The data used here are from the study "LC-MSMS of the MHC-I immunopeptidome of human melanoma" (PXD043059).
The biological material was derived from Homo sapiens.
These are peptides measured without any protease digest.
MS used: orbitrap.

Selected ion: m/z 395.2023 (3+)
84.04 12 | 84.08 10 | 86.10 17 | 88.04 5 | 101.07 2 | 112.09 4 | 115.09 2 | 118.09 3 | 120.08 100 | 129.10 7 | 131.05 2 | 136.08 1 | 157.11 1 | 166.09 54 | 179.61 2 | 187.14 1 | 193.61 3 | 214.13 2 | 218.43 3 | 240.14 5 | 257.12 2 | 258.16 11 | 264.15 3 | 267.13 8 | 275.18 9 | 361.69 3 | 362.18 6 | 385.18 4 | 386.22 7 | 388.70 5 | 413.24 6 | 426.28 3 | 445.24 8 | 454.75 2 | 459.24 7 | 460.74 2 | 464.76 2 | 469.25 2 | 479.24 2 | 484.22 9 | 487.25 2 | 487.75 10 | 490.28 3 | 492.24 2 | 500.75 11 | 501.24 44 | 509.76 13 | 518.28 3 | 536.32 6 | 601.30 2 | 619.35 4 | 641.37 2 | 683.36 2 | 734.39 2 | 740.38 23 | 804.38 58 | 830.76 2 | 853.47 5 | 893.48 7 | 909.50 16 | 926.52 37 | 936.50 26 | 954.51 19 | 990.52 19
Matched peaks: 166.09: y1, 267.13: y2, 536.32: y4, 683.36: y5, 258.16: b2, 386.22: b3, 193.61: b3^2, 501.24: b4, 804.38: b6, 459.24: b7^2, 509.76: b8^2, 619.35: y5-CH4SO, 734.39: y6-CH4SO, 240.14: b2-H2O, 484.22: b4-NH3, 740.38: b6-CH4SO, 853.47: b7-CH4SO, 954.51: b8-CH4SO, 500.75: b8-H2O^2, 518.28: internal-M[Oxidation]RLT, 84.04: imm. Q-NH3, 86.10: imm. L/I, 88.04: imm. D, 101.07: imm. Q, 112.09: imm. R-NH3, 120.08: imm. F
Interpretation: RTQDM[Oxidation]RLTF - high
Modified residues: oxidation on M5; Chemical formula: C49H82N16O16S; Calculated monoisotopic mass: 1182.5815 Da; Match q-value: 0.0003; Stretches of unproven order: R1-T2